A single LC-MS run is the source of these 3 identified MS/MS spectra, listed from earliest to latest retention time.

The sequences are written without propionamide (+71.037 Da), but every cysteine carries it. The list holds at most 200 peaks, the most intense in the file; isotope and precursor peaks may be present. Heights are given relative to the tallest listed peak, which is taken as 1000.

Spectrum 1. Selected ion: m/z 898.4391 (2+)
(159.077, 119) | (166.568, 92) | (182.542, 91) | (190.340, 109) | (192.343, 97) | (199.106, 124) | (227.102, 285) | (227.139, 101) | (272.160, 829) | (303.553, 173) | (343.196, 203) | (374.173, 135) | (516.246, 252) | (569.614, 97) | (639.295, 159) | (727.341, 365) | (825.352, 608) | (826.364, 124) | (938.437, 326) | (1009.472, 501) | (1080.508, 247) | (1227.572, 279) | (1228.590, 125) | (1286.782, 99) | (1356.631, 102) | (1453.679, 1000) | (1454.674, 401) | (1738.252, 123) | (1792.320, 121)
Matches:
* TGLAPEFAALGESGSSSSK (confident)
Cleavages seen: 10 of 18 | Order not fixed by the main ion series: T1-G2, G11-E12, S13-K19
Fragment annotation:
mz,ion
159.077,b2
199.106,internal PE-CO
227.102,internal PE
272.160,b3
343.196,b4
516.246,internal PEFAA
639.295,y7
727.341,y15^2+
825.352,y9
938.437,y10
1009.472,y11
1080.508,y12
1227.572,y13
1356.631,y14
1453.679,y15
1454.674,y15 iso1

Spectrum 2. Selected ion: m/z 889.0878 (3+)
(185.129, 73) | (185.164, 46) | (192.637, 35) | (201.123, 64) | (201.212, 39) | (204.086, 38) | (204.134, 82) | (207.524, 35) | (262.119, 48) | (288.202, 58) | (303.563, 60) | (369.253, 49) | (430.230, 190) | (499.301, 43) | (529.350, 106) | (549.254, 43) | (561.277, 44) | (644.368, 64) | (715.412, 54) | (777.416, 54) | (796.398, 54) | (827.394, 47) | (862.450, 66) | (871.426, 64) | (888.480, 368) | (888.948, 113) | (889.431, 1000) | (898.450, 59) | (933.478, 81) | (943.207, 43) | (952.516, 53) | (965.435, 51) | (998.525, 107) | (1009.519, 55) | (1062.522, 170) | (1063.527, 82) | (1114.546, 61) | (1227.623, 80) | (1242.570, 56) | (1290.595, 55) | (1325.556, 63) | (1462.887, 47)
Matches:
* LDKPSGNSVSEIITSWM(+15.99)ENMPEGK (fairly confident)
Cleavages seen: 7 of 23 | Order not fixed by the main ion series: L1-V9, S10-E11, T14-N19, P21-E22, G23-K24
Fragment annotation:
mz,ion
201.123,a2
204.134,y2
430.230,y4
549.254,b11-NH3^2+
561.277,y5
898.450,b9
1114.546,b11
1227.623,b12
1325.556,y11

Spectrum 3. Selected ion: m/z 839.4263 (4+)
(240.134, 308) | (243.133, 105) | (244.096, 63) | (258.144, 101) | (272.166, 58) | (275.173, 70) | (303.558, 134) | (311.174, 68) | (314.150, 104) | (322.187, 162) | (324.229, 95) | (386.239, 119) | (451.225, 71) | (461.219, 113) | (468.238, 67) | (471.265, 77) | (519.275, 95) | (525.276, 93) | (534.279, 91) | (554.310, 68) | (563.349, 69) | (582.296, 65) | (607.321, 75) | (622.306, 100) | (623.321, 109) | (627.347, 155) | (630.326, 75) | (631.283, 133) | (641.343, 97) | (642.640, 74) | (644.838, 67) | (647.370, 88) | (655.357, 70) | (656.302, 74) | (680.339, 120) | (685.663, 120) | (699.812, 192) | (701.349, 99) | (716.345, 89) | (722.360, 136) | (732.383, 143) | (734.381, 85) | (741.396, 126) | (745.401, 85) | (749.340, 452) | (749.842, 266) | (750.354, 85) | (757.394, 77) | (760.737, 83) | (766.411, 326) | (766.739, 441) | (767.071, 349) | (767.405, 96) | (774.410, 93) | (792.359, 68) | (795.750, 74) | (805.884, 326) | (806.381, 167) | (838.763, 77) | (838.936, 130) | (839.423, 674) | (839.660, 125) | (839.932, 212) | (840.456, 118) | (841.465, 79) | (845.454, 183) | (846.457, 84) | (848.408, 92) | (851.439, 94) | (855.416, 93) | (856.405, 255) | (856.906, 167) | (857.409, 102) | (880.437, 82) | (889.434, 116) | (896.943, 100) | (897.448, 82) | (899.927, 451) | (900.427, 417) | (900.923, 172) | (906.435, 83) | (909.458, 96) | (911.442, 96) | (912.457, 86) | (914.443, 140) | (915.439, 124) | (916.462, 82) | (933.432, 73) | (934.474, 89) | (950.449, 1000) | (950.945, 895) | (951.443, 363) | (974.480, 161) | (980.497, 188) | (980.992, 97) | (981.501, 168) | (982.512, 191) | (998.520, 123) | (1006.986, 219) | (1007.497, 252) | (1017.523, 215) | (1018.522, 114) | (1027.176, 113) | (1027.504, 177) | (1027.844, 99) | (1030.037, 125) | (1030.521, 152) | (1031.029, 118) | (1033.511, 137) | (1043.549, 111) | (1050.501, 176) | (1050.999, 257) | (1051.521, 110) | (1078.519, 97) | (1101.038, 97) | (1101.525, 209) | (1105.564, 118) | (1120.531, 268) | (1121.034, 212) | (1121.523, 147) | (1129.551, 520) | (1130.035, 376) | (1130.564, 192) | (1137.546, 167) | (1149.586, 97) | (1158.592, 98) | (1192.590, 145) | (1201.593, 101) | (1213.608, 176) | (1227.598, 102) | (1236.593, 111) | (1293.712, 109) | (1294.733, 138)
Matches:
* ASVPIIM(+15.99)GVNVGTSITSTLVSMAQSGDRDEFR (confident)
Cleavages seen: 16 of 31 | Order not fixed by the main ion series: A1-V3, P4-N10, M22-D27, R28-D29, F31-R32
Fragment annotation:
mz,ion
240.134,b3-H2O
258.144,b3
322.187,y2
324.229,internal PII
451.225,y3
471.265,internal PIIM(+15.99)
563.349,b6-H2O
656.302,y11^2+
699.812,y12^2+
722.360,y5
749.340,y13^2+
749.842,y13^2+ iso1
805.884,y14^2+
806.381,y14^2+ iso1
839.423,prec^4+
856.405,y15^2+
856.906,y15^2+ iso1
857.409,y15^2+ iso2
899.927,y16^2+
900.427,y16^2+ iso1
900.923,y16^2+ iso2
950.449,y17^2+
950.945,y17^2+ iso1
951.443,y17^2+ iso2
998.520,b10
1006.986,y18^2+
1050.501,y19^2+
1050.999,y19^2+ iso1
1101.038,y20^2+
1120.531,y21-H2O^2+
1121.034,y21-H2O^2+ iso1
1129.551,y21^2+
1227.598,y23-NH3^2+

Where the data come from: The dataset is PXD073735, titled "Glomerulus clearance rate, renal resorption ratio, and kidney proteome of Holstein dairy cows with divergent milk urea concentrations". This sample is of Bos taurus origin. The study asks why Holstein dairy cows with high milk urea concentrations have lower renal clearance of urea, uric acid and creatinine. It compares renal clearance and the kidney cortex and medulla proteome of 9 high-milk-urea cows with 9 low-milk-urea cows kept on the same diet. Sample details: strain: German Holstein; material: kidney cortex and medulla; medium: total mixed ration, 15% crude protein. Cleavage enzyme: trypsin. Source instrument: Q Exactive HF.